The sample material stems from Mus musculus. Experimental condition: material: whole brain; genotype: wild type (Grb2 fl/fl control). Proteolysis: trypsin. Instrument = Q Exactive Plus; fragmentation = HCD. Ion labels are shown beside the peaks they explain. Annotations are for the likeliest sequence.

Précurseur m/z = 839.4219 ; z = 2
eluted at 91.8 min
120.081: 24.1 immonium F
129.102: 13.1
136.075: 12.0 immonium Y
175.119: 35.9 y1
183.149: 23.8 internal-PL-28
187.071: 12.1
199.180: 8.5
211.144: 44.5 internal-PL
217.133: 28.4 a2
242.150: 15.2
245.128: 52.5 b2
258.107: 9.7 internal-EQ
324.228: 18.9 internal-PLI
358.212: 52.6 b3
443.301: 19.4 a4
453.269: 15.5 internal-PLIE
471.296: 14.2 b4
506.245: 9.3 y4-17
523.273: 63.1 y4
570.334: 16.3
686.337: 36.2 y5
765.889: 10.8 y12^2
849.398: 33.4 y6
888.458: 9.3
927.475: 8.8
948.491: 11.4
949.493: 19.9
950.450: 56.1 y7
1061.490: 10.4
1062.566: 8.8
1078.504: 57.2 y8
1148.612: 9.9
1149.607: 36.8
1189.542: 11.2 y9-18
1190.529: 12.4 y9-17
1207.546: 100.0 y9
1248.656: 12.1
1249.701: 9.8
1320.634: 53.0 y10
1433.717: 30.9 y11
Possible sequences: {"FPLIEQTYYPNHR": 0.99}
Modified residues: none | Elemental formula: C79H112N20O21 | Calculated monoisotopic mass: 1676.8311 Da | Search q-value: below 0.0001 | Protein match: Synapsin-2 (Syn2, Q64332) | Residues: 245-257